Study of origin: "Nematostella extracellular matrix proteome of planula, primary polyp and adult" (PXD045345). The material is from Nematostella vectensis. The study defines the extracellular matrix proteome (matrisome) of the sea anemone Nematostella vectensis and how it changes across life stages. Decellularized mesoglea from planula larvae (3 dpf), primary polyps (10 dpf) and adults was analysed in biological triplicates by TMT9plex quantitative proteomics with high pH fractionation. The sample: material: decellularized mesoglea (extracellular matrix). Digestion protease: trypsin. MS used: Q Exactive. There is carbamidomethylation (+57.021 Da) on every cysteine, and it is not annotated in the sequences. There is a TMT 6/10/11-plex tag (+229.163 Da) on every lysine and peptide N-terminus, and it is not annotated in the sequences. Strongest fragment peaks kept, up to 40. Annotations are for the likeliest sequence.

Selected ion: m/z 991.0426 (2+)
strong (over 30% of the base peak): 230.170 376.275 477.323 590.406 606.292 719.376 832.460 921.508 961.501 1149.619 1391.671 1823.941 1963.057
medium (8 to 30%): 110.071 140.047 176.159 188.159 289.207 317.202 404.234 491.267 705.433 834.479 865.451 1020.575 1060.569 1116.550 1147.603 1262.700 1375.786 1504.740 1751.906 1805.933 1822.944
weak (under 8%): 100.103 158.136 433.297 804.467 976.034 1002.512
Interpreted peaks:
376.275  y1 +K
477.323  y2 +T
590.406  y3 +L
705.433  y4 +D
834.479  y5 +E
921.508  y6 +S
1020.575  y7 +V
1149.619  y8 +E
1262.700  y9 +I
1375.786  y10 +L
317.202  b1 +S
404.234  b2 +S
491.267  b3 +S
606.292  b4 +D
719.376  b5 +L
832.460  b6 +I
961.501  b7 +E
1060.569  b8 +V
1147.603  b9 +S
1391.671  b11 +ED
289.207  a1
804.467  a6
230.170  whole tag
Suggested sequence: SSSDLIEVSEDLTK, 99%
Modified residues: only the fixed ones
Elemental formula: C79[13C]8H147N17[15N]2O32
Theoretical neutral mass: 1980.0669 Da
Explained intensity: 75%
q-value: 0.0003
Precursor neutral mass: 1980.071 Da
Residues whose order the peaks leave open: none